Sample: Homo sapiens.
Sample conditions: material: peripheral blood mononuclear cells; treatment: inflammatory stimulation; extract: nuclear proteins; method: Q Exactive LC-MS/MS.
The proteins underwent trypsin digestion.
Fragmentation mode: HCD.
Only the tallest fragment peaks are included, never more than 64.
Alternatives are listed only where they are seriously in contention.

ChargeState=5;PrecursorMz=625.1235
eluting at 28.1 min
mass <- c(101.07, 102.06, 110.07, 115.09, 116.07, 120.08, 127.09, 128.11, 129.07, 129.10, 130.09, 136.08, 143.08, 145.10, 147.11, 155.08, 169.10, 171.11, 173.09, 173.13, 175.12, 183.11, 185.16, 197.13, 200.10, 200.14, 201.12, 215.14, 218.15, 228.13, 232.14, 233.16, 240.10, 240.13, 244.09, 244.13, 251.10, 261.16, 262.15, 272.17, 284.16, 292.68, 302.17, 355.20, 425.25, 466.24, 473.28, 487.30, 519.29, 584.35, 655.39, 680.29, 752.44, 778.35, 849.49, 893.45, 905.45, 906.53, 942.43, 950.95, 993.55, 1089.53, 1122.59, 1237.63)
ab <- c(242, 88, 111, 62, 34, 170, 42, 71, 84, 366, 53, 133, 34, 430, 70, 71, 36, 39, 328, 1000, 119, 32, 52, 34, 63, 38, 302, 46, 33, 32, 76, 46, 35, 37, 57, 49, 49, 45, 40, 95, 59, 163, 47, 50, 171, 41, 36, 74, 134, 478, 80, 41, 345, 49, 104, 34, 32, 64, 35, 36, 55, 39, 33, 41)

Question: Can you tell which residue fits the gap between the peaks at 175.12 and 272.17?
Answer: The match is proline (P): gap 97.05, residue mass 97.05.

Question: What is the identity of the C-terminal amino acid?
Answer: Residue: arginine (R).

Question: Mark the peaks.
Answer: Imm-Q 101.07; Imm-E 102.06; int. AA-CO 115.09; int. GP-CO 127.09; int. AG 129.07; int. AA 143.08; int. TA-CO 145.10; int. GP 155.08; int. PA 169.10; int. TA 173.09; a2 173.13; y1 175.12; b2-H2O 183.11; int. AAG 200.10; int. NI-CO 200.14; b2 201.12; int. NI 228.13; int. EN 244.09; int. TAA 244.13; y2 272.17; b3-H2O 284.16; y5^2 292.68; b3 302.17; b4-H2O 355.20; y8^2 425.25; y4 487.30; y5 584.35; y6 655.39; y7 752.44; y8 849.49; b17^2 893.45; y17^2 905.45; y10 993.55; y11 1122.59

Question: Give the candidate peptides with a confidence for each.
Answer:
  TVTAAGAENIQQKTDEKVDESGPPAPSKPR [99%]

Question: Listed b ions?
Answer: b2, b3 and b17.

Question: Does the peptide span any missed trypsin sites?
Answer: 2, after K13 and K17.